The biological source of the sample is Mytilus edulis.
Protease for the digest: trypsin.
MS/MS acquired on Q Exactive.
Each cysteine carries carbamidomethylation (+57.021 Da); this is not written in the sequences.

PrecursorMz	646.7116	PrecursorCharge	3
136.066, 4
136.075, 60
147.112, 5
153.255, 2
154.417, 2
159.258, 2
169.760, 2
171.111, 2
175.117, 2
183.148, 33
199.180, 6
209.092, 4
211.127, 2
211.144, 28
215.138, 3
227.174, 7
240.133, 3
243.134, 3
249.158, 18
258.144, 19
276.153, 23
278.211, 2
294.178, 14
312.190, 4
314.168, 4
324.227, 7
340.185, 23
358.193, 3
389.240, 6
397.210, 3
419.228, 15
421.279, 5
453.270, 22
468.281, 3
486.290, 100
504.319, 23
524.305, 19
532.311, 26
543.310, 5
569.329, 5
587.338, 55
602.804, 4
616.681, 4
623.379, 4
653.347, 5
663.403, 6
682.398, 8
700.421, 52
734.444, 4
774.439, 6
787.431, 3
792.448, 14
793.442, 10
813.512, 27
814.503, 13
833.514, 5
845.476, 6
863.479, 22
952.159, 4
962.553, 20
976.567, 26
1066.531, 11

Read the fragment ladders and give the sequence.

The uncharged mass of the precursor at m/z 646.7116 (3+) is 1937.113 Da.

Start at 19.018 (water plus a proton) and follow the y series from the C-terminus:
y1 147.112: +128.094 = K
y2 276.153: +129.041 = E
y3 389.240: +113.087 = L/I
y4 486.290: +97.050 = P
y5 587.338: +101.048 = T
y6 700.421: +113.083 = L/I
y7 813.512: +113.091 = L/I
y8 976.567: +163.055 = Y
What is left from the last y ion to MH+: 961.55 = an unread stretch

With a proton (1.007) as the starting point, the b ladder from the N-terminus reads:
b? 340.185: +339.178 = an unread stretch
b? 663.403: +323.218 = an unread stretch
b? 792.448: +129.045 = E
b? 863.479: +71.031 = A
b? 962.553: +99.074 = V

Partial sequence: <gap 339.178><gap 323.218>EAVYLLTPLEK. Mass does not tell L from I, so L stands for either.

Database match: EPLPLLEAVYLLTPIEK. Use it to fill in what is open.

339.178 = EPL (calculated 339.179)
323.218 = PLL (calculated 323.221)
Whole peptide: calculated 1937.113 Da, measured 1937.113.

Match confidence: confident
Peak annotations: 136.075 Y immonium | 147.112 y1 | 171.111 internal AV | 183.148 internal PL-CO | 199.180 internal LL-CO | 209.092 b2-H2O | 211.144 internal PL | 215.138 internal LT | 227.174 internal LL | 243.134 internal LE | 258.144 y2-H2O | 276.153 y2 | 312.190 a3 | 314.168 internal LEA | 324.227 internal LPL | 340.185 b3 | 389.240 y3 | 419.228 b4-H2O | 421.279 internal PLPL | 453.270 internal PLLE | 468.281 y4-H2O | 486.290 y4 | 524.305 internal PLLEA | 532.311 b5-H2O | 569.329 y5-H2O | 587.338 y5 | 663.403 b6 | 700.421 y6 | 774.439 b7-H2O | 792.448 b7 | 813.512 y7 | 845.476 b8-H2O | 863.479 b8 | 962.553 b9 | 976.567 y8